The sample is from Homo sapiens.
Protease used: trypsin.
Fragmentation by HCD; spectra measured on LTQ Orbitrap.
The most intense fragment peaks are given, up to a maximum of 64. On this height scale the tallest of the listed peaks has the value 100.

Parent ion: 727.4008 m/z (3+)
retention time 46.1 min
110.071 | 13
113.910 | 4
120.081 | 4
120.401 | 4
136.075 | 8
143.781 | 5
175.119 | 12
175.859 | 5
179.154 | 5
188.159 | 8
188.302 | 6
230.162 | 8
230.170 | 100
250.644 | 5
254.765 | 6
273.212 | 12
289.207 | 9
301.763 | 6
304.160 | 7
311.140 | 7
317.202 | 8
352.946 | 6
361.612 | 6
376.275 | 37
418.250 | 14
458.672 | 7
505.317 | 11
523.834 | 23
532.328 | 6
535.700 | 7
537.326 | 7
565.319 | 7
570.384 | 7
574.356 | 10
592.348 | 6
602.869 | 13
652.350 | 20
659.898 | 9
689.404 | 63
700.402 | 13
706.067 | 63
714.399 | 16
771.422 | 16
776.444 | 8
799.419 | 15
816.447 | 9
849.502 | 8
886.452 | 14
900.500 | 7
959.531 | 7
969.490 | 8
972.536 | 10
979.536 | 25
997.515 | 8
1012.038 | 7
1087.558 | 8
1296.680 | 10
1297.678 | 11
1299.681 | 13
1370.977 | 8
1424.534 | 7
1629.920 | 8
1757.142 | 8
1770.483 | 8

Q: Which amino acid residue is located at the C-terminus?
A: K, lysine.

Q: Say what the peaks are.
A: y1 376.275 | y2 505.317 | y3 592.348 | y4 689.404 | y5++ 523.834 | y6++ 574.356 | b1 317.202 | b2 418.250 | b3 565.319 | b4 652.350 | b5 799.419 | b6 886.452 | b7-CH4SO 969.490 | a1 289.207 | a3 537.326 | a5 771.422 | precursor-CH4SO+++ 706.067 | imm. F 120.081 | tag ion 230.170

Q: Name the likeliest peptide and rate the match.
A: (+229.16)-STFSFSM(+15.99)TK(+229.16)PSEK(+229.16) (confidence 99%)

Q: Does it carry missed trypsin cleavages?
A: There are none.

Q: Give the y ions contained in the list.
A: y1, y2, y3, y4, y5 and y6.

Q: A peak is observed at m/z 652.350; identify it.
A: The signal at m/z 652.350 is annotated b4: the first 4 residues (STFS), charge 1+.

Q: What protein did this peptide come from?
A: Nuclear pore complex protein Nup153 (NUP153, P49790), residues 1149 to 1161.